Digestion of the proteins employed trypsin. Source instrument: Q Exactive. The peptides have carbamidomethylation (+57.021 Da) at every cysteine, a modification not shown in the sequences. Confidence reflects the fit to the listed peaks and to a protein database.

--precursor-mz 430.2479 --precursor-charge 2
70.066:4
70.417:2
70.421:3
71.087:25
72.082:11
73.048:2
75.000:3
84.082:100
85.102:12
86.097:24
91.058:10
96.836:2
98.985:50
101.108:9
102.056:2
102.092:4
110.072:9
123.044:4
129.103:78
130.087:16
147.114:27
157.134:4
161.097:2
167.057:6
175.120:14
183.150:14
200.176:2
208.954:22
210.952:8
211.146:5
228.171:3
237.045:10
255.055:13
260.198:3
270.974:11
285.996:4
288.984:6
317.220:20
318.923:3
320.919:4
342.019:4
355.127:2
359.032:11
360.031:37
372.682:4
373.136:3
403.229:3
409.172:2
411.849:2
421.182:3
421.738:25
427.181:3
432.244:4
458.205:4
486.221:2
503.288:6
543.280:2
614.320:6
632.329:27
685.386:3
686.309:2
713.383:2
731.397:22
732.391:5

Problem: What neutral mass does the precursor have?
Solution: It is 858.481 Da, since (m/z − 1.00728) × 2 gives that value.

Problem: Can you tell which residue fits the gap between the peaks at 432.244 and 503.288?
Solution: Delta = 71.044; match: alanine (A) (residue mass 71.037).

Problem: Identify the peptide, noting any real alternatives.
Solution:
1. KVEADGLK [secure, 99%]

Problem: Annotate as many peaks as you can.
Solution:
ion	m/z
y1	147.114
y2	260.198
y3	317.220
y4	432.244
y5	503.288
y6	632.329
y7	731.397
b2	228.171
b5	543.280
b7	713.383
y1-H2O	129.103
y1-NH3	130.087
y6-H2O	614.320
b2-NH3	211.146
a1	101.108
a2	200.176
parent-NH3++	421.738
int(EADG)	373.136
imm. V	72.082
imm. K-NH3	84.082
imm. L/I	86.097
imm. E	102.056

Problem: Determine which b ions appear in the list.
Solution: b2, b5 and b7.

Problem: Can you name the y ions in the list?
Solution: y1, y2, y3, y4, y5, y6 and y7.